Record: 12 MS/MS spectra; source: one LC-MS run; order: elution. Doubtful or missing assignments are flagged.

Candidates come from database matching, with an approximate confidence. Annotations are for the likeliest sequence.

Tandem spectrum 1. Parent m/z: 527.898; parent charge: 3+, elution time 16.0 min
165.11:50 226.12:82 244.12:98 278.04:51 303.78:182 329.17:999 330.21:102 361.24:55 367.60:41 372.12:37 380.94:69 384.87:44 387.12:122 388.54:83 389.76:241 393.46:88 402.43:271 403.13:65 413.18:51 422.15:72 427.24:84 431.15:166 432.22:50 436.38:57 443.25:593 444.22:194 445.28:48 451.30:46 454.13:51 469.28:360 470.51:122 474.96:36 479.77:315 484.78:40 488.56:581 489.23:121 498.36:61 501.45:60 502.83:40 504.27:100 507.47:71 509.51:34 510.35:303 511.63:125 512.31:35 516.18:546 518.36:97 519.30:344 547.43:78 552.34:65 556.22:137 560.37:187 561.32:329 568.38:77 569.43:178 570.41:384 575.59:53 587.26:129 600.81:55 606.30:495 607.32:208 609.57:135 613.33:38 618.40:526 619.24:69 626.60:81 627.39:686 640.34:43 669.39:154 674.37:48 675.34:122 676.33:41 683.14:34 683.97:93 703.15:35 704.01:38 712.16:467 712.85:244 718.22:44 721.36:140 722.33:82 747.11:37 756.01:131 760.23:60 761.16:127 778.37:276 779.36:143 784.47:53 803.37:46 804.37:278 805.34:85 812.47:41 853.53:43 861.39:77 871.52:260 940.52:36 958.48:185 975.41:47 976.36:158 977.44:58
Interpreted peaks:
329.17	y3
443.25	y4
606.30	y5
303.78	y5 2+
721.36	y6
778.37	y7
389.76	y7 2+
511.63	y9 2+
560.37	b6
675.34	b7
804.37	b8
861.39	b9
976.36	b10
488.56	b10 2+
570.41	b11 2+
627.39	b12 2+
479.77	b10-H2O 2+
561.32	b11-H2O 2+
618.40	b12-H2O 2+
431.15	b5 or b9 2+
444.22	y4 13C
607.32	y5 13C
676.33	b7 13C
722.33	y6 13C
779.36	y7 13C
805.34	b8 13C
977.44	b10 13C
Call: KASGSEN(+0.98)EGDYNPGR
Chance of being right: 45%
Close rivals: another sequence or form [55%]

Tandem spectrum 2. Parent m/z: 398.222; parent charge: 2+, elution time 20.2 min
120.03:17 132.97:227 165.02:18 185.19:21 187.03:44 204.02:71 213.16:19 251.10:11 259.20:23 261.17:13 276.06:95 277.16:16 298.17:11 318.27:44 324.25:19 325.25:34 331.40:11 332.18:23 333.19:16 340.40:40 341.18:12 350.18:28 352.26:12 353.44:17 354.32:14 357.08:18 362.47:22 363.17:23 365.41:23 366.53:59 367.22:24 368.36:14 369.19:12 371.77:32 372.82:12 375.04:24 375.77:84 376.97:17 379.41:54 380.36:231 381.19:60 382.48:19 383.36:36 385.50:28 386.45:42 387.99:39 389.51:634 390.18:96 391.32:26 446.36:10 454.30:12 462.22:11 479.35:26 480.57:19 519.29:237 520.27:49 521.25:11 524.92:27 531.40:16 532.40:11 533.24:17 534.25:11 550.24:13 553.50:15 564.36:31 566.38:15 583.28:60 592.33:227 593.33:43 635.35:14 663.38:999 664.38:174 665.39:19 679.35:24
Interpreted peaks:
132.97	y1
204.02	y2
583.28	y5
350.18	b3
479.35	b4
592.33	b5
663.38	b6
187.03	y2-NH3
679.35	y6-NH3
332.18	b3-H2O
185.19	a2
564.36	a5
389.51	prec-H2O 2+
390.18	prec-NH3 2+
593.33	b5 13C
664.38	b6 13C
Call: VIHELAN
Chance of being right: 90%
Close rivals: n/a
Formula: C35H58N10O11
Bond coverage: 5 of 6
Protein's organism: Homo sapiens
Specificity: one end was not made by the enzyme

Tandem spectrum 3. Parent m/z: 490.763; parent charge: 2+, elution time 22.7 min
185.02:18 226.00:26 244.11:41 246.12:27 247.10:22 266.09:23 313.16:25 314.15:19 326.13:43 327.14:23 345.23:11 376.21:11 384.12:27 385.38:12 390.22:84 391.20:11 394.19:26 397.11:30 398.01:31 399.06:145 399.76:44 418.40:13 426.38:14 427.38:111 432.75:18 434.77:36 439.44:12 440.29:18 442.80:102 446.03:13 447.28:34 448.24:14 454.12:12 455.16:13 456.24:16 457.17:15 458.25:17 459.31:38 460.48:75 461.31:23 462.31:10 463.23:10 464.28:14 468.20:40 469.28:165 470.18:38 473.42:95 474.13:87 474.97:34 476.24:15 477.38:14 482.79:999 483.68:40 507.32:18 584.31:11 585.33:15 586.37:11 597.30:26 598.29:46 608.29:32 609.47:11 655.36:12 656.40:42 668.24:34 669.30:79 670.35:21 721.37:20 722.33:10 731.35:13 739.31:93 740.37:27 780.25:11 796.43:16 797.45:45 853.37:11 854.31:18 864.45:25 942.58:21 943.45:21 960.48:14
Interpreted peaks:
326.13	y3
397.11	y4
468.20	y5
597.30	y6
668.24	y7
399.06	y8 2+
313.16	b3
384.12	b4
797.45	a9
Call: LAQAEAAGLH
Chance of being right: 75%
Close rivals: another sequence or form [25%]

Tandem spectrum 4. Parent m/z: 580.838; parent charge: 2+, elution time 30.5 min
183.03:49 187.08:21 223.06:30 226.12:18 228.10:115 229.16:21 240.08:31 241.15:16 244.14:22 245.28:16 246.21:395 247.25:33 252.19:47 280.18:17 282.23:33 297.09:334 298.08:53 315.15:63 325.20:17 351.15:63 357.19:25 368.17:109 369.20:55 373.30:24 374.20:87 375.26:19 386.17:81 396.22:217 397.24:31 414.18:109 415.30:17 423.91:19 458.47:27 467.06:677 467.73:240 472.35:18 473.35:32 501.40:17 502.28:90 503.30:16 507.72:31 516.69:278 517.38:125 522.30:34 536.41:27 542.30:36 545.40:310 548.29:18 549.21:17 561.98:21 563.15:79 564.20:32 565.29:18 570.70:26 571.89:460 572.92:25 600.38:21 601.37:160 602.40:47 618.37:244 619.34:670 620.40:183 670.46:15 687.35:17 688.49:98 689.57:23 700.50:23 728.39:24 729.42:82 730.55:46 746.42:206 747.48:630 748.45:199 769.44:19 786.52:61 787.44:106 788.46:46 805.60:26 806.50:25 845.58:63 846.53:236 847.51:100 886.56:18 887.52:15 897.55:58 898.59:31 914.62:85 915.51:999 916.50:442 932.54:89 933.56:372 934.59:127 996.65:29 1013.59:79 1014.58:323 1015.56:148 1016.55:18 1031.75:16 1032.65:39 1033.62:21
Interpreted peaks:
246.21	y2
522.30	y4
619.34	y5
747.48	y6
374.20	y6 2+
846.53	y7
933.56	y8
1032.65	y9
545.40	y10 2+
228.10	b3
315.15	b4
414.18	b5
542.30	b6
786.52	b8
915.51	b9
1014.58	b10
357.19	y3-H2O
601.37	y5-H2O
729.42	y6-H2O
297.09	b4-H2O
396.22	b5-H2O
897.55	b9-H2O
996.65	b10-H2O
571.89	prec-H2O 2+
397.24	b5-H2O 13C
415.30	b5 13C
620.40	y5 13C
730.55	y6-H2O 13C
748.45	y6 13C
847.51	y7 13C
916.50	b9 13C
934.59	y8 13C
1033.62	y9 13C
Call: AGVSVKPFQ(+0.98)VK
Chance of being right: 98%
Close rivals: n/a
Formula: C54H89N13O15
Bond coverage: 10 of 10
Protein's organism: Homo sapiens

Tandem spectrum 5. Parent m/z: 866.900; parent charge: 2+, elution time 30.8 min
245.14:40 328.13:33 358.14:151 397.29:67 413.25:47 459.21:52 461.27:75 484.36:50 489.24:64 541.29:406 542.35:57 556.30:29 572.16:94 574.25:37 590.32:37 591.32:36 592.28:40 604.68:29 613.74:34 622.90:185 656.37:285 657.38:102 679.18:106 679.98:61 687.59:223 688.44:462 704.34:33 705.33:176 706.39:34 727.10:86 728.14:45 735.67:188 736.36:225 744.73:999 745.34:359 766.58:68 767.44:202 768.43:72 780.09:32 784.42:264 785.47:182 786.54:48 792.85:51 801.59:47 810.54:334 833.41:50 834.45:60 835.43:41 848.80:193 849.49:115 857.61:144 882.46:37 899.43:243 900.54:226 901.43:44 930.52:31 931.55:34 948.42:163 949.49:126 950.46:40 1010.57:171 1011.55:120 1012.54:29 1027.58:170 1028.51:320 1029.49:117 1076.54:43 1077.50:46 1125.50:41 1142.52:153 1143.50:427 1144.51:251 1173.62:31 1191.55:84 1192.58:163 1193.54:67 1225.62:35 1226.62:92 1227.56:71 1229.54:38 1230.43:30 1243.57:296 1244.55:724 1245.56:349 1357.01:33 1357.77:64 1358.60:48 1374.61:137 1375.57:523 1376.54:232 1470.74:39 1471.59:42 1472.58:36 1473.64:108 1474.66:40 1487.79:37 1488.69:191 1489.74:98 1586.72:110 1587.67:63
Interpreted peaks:
397.29	y3
484.36	y4
541.29	y5
656.37	y6
1028.51	y9
1143.50	y10
1244.55	y11
622.90	y11 2+
1375.57	y12
688.44	y12 2+
1488.69	y13
744.73	y13 2+
810.54	y14 2+
245.14	b2
358.14	b3
489.24	b4
590.32	b5
705.33	b6
833.41	b7
948.42	b8
1077.50	b9
1192.58	b10
1473.64	b13
1586.72	b14
767.44	y7-H2O
882.46	y8-H2O
1010.57	y9-H2O
1125.50	y10-H2O
1226.62	y11-H2O
1470.74	y13-H2O
1471.59	y13-NH3
930.52	b8-H2O
931.55	b8-NH3
461.27	a4
542.35	y5 13C
657.38	y6 13C
706.39	b6 13C
949.49	b8 13C
1011.55	y9-H2O 13C
1029.49	y9 13C
1144.51	y10 13C
1193.54	b10 13C
1245.56	y11 13C
1376.54	y12 13C
1472.58	y13-NH3 13C
1474.66	b13 13C
1489.74	y13 13C
1587.67	b14 13C
Call: IMIMTDQDQ(+0.98)DGSHIK
Chance of being right: 75%
Close rivals: IMIMTDQ(+0.98)DQDGSHIK [20%]
The doubt is over which residue is modified.

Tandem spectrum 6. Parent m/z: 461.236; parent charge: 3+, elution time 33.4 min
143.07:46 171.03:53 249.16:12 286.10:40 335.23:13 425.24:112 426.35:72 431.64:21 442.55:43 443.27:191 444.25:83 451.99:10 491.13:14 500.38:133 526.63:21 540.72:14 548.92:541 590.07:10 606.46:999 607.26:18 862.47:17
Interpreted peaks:
862.47	y7
500.38	y8 2+
548.92	y9 2+
606.46	y10 2+
442.55	y11 3+
171.03	b2
286.10	b3
143.07	a2
Call: GLDPHPMLPNYK
Chance of being right: 90%
Close rivals: n/a
Formula: C63H96N16O17S
Bond coverage: 5 of 11
Protein's organism: Homo sapiens
Specificity: one end was not made by the enzyme

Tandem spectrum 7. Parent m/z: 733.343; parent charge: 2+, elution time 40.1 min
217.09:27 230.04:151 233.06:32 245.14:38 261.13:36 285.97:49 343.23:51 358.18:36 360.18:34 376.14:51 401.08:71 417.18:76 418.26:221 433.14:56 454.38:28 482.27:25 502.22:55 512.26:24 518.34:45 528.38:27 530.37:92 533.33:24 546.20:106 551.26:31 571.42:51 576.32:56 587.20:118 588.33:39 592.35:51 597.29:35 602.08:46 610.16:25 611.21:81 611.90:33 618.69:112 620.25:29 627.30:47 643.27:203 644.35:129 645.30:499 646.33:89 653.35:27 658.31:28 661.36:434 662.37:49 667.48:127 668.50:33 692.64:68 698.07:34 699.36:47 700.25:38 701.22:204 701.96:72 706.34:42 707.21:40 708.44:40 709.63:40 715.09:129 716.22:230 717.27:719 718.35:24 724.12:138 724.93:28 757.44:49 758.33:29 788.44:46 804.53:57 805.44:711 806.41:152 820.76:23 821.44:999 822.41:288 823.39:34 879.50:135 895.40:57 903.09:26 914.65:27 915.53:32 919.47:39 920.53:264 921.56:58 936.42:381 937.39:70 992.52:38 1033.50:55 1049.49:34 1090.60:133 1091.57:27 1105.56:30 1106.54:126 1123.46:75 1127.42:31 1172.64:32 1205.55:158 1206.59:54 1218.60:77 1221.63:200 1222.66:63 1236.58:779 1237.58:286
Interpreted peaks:
230.04	y2
343.23	y3
571.42	y5
708.44	y6
805.44	y7
920.53	y8
1033.50	y9
1090.60	y10
1205.55	y11
261.13	b2
376.14	b3
433.14	b4
546.20	b5
661.36	b6
895.40	b8
992.52	b9
1123.46	b10
1236.58	b11
667.48	b12 2+
788.44	y7-NH3
358.18	b3-H2O
643.27	b6-H2O
1105.56	b10-H2O
1218.60	b11-H2O
518.34	a5
724.12	prec-H2O 2+
662.37	b6 13C
806.41	y7 13C
921.56	y8 13C
1091.57	y10 13C
1206.59	y11 13C
1237.58	b11 13C
Call: M(+15.99)LDGLDPHPMLPN
Chance of being right: 75%
Close rivals: MLDGLDPHPM(+15.99)LPN [20%]
The doubt is over which residue is modified.
Protein's organism: Homo sapiens

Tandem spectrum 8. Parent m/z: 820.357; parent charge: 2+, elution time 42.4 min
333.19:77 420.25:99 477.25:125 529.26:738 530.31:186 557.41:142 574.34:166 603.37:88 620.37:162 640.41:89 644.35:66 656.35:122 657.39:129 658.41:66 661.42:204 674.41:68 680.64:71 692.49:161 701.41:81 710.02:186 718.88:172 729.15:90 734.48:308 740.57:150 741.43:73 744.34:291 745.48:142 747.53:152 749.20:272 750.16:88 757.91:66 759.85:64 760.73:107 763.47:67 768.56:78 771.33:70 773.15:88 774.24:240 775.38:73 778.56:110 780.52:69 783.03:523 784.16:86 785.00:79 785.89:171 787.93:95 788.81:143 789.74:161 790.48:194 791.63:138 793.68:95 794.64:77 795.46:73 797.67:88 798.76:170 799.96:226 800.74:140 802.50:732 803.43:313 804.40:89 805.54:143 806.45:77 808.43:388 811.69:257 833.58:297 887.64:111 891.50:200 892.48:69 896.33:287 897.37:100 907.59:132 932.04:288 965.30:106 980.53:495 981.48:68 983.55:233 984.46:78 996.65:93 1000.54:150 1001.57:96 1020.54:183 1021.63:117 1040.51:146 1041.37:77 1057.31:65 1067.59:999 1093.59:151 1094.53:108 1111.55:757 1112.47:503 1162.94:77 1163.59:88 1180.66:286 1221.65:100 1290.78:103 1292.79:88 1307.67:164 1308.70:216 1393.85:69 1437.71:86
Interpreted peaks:
333.19	y4
529.26	y6
657.39	y8
744.34	y9
891.50	y10
1020.54	y11
620.37	b5
749.20	b6
896.33	b7
983.55	b8
1040.51	b9
1111.55	b10
1307.67	b12
965.30	b8-H2O
811.69	prec-H2O 2+
530.31	y6 13C
658.41	y8 13C
745.48	y9 13C
750.16	b6 13C
892.48	y10 13C
897.37	b7 13C
984.46	b8 13C
1021.63	y11 13C
1041.37	b9 13C
1112.47	b10 13C
Call: VEFDEEFSGAPVEGAG
Chance of being right: 90%
Close rivals: n/a
Formula: C72H102N16O28
Bond coverage: 7 of 15
Protein's organism: Homo sapiens
Specificity: one end was not made by the enzyme

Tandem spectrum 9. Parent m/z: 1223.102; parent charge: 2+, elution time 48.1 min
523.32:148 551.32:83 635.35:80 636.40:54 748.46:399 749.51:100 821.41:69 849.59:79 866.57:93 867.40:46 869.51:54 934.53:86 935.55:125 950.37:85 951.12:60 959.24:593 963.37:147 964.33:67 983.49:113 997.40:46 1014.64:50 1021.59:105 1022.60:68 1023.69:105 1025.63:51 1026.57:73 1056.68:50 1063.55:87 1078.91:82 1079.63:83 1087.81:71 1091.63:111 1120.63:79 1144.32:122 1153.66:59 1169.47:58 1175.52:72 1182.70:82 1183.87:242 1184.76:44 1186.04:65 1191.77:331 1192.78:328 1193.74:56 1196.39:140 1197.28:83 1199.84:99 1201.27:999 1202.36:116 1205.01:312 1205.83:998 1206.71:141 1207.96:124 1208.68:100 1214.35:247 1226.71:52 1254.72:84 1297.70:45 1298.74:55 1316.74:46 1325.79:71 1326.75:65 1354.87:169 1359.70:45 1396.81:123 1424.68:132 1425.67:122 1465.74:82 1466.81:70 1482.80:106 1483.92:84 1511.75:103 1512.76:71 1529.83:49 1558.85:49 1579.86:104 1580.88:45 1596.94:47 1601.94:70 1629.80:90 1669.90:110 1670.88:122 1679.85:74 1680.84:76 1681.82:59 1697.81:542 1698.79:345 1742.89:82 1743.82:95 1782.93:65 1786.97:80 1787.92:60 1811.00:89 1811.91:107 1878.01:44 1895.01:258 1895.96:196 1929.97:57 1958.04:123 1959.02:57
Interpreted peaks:
635.35	y5
748.46	y6
934.53	y8
1021.59	y9
1120.63	y10
1191.77	y11
1354.87	y12
1482.80	y13
1596.94	y14
1895.01	y17
1023.69	y18 2+
1087.81	y19 2+
1144.32	y20 2+
551.32	b5
849.59	b8
963.37	b9
1091.63	b10
1254.72	b11
1325.79	b12
1424.68	b13
1511.75	b14
1697.81	b16
1811.00	b17
1958.04	b18
1465.74	y13-NH3
1579.86	y14-NH3
1878.01	y17-NH3
1679.85	b16-H2O
523.32	a5
821.41	a8
935.55	a9
1063.55	a10
1226.71	a11
1297.70	a12
1782.93	a17
1929.97	a18
1214.35	prec-H2O 2+
749.51	y6 13C
964.33	b9 13C
1022.60	y9 13C
1326.75	b12 13C
1425.67	b13 13C
1466.81	y13-NH3 13C
1483.92	y13 13C
1512.76	b14 13C
1580.88	y14-NH3 13C
1698.79	b16 13C
1811.91	b17 13C
1895.96	y17 13C
1959.02	b18 13C
Call: GTIQELGQNQYAVSGEIFVVDR with a sodium ion in place of a proton (+21.982 Da); the site is not settled
Chance of being right: 90%
Close rivals: n/a
Protein's organism: Homo sapiens

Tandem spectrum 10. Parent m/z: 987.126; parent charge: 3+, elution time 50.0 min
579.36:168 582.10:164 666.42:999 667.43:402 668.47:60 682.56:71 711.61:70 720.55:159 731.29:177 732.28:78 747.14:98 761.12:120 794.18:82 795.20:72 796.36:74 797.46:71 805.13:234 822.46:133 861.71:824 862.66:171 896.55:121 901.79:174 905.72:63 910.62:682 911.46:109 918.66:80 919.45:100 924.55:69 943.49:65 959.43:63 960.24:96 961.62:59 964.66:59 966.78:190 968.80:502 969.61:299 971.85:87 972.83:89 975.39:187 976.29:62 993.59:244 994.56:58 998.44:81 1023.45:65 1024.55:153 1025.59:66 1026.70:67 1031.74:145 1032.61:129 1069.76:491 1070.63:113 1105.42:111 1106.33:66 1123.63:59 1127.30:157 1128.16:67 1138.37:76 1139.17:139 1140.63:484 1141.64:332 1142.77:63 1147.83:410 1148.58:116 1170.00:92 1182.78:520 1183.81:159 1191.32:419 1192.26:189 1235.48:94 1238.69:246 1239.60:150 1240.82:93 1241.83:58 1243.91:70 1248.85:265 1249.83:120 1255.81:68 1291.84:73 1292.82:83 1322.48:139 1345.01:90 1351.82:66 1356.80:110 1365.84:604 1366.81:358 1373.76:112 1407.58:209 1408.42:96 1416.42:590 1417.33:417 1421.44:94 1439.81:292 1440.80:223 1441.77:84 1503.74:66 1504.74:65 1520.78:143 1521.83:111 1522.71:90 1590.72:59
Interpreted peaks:
666.42	y6
896.55	y8
993.59	y9
1140.63	y10
1255.81	y11
1439.81	y13
720.55	y13 2+
794.18	y14 2+
968.80	y17 2+
1069.76	y19 2+
1127.30	y20 2+
1191.32	y21 2+
1248.85	y22 2+
1322.48	y23 2+
1365.84	y24 2+
1416.42	y25 2+
579.36	b5
822.46	b7
1024.55	b9
1373.76	b12
1520.78	b13
761.12	b13 2+
910.62	b16 2+
1147.83	b20 2+
1345.01	b24 2+
1238.69	y11-NH3
1105.42	b10-H2O
1503.74	b13-NH3
1023.45	b18-H2O 2+
667.43	y6 13C
994.56	y9 13C
1025.59	b9 13C
1106.33	b10-H2O 13C
1141.64	y10 13C
1239.60	y11-NH3 13C
1440.80	y13 13C
1504.74	b13-NH3 13C
1521.83	b13 13C
Call: KTSFDQDSDVDIFPSDFPTEPPSLPR and a sodium ion in place of a proton (+21.982 Da), position not fixed by the fragments
Chance of being right: 90%
Close rivals: n/a
Protein's organism: Homo sapiens

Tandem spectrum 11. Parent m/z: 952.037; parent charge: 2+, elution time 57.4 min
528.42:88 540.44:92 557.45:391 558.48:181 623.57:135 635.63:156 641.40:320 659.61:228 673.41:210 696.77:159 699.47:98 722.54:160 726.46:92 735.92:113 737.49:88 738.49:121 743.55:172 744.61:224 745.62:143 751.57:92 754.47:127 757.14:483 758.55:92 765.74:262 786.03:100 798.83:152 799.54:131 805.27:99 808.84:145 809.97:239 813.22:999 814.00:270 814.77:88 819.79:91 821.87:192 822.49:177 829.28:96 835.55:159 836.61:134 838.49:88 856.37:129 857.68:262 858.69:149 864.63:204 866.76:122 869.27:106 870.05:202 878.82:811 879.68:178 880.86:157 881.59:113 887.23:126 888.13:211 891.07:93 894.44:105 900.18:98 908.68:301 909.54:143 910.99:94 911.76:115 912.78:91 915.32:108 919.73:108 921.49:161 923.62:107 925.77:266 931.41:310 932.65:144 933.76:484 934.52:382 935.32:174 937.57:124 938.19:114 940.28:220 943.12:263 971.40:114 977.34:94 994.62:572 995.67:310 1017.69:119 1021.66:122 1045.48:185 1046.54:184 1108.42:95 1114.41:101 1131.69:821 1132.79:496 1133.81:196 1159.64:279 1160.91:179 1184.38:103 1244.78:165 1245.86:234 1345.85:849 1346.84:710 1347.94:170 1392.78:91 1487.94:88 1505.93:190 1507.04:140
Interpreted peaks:
557.45	y5
743.55	y6
857.68	y7
994.62	y8
1131.69	y9
1244.78	y10
1505.93	y12
866.76	y14 2+
908.68	b8
1159.64	b10
1345.85	b11
878.82	b15 2+
540.44	y5-NH3
641.40	b6-NH3
754.47	b7-NH3
558.48	y5 13C
858.69	y7 13C
909.54	b8 13C
995.67	y8 13C
1132.79	y9 13C
1346.84	b11 13C
1507.04	y12 13C
Call: GLLINFIHHNWPSLLK isolated at M+1
Chance of being right: 20%
Close rivals: GLLIN(+0.98)FIHHNWPSLLK [20%]; GLLINFIHHN(+0.98)WPSLLK [10%]; another sequence or form [50%]

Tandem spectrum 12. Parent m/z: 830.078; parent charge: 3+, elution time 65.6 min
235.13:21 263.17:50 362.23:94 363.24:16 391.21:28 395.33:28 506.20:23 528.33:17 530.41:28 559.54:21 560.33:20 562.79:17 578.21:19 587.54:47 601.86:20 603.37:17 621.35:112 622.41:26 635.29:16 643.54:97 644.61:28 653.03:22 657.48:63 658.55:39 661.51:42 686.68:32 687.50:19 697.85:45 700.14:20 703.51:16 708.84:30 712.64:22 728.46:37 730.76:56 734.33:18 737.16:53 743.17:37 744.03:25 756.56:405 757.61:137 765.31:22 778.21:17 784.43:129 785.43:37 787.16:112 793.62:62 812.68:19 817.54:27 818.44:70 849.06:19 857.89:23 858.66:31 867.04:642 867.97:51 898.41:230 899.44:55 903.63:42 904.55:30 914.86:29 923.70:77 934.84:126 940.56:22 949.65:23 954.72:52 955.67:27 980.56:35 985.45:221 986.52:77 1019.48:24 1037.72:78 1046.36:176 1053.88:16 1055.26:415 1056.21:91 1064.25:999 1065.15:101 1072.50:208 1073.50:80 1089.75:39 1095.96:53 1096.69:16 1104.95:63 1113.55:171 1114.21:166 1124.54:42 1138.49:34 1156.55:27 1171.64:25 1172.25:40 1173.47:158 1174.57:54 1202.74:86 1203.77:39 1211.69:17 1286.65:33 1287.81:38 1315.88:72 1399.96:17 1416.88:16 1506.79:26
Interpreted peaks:
391.21	y3
506.20	y4
621.35	y5
784.43	y6
898.41	y7
985.45	y8
1072.50	y9
1173.47	y10
1286.65	y11
793.62	y14 2+
867.04	y15 2+
923.70	y16 2+
1064.25	y19 2+
1113.55	y20 2+
263.17	b2
362.23	b3
530.41	b5
643.54	b6
756.56	b7
903.63	b8
1089.75	b10
1202.74	b11
1315.88	b12
1416.88	b13
934.84	b17 2+
1171.64	b21 2+
1156.55	y10-NH3
1055.26	y19-H2O 2+
787.16	b15-H2O 2+
235.13	a2
363.24	b3 13C
622.41	y5 13C
644.61	b6 13C
757.61	b7 13C
785.43	y6 13C
899.44	y7 13C
904.55	b8 13C
986.52	y8 13C
1073.50	y9 13C
1174.57	y10 13C
1203.77	b11 13C
Call: VYVPALIFGQ(+0.98)LLTSSNYDDDEK
Chance of being right: 95%
Close rivals: n/a
Formula: C113H170N24O39
Bond coverage: 17 of 21
Protein's organism: Homo sapiens

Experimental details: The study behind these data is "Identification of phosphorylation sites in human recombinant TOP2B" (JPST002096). The sample comes from Homo sapiens. Conditions of this sample: strain: HEK293 (protein source); material: recombinant deubiquitinated TOP2B protein, gel band; treatment: none (ERK storage buffer); method: nano C18 LC-MS/MS, LTQ-Orbitrap Velos Pro, CID top-10. Protease for the digest: trypsin. Fragmentation was done with CID. Fragments were measured at unit resolution, so match them within 0.5 m/z.